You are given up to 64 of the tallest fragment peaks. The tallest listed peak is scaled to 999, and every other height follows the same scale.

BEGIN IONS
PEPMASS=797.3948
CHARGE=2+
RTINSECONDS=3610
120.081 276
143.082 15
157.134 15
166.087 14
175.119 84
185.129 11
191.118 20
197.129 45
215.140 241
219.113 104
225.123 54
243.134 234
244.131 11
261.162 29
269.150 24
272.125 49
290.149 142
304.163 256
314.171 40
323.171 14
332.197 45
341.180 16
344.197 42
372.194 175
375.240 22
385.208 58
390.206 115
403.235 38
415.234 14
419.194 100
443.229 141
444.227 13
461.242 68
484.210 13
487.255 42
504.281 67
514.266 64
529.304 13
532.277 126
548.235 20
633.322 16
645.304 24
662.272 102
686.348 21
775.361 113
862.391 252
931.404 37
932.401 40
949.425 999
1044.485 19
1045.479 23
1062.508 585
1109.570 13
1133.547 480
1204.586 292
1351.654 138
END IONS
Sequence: ELFAAISSLNEDER, 99%
PTMs: none
Explained intensity: 92%
Backbone bonds with an ion: 12 of 13
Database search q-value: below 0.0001
Protein: DUF3775 domain-containing protein (BruAb2_0556, Q578G1)
Location: 96-109
Organism: Brucella abortus
Annotated peaks: 120.081 imm F, 143.082 internal-AA, 157.134 internal-AI-CO, 175.119 y1, 185.129 internal-AI, 191.118 internal-FA-CO, 215.140 a2, 219.113 internal-FA, 225.123 b2-H2O, 243.134 b2, 261.162 internal-LF, 290.149 internal-FAA, 304.163 y2, 332.197 internal-LFA, 372.194 b3-H2O, 390.206 b3, 403.235 internal-LFAA, 419.194 y3, 443.229 b4-H2O, 461.242 b4, 504.281 a5, 514.266 b5-H2O, 532.277 b5, 548.235 y4, 662.272 y5, 775.361 y6, 862.391 y7, 931.404 y8-H2O, 932.401 y8-NH3, 949.425 y8, 1044.485 y9-H2O, 1045.479 y9-NH3, 1062.508 y9, 1133.547 y10, 1204.586 y11, 1351.654 y12

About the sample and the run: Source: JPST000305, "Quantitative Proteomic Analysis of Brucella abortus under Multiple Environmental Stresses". Species: Brucella abortus. Conditions of this sample: strain: 104-M; material: cells. Proteins were proteolysed with trypsin. The mass spectrometer was Q Exactive.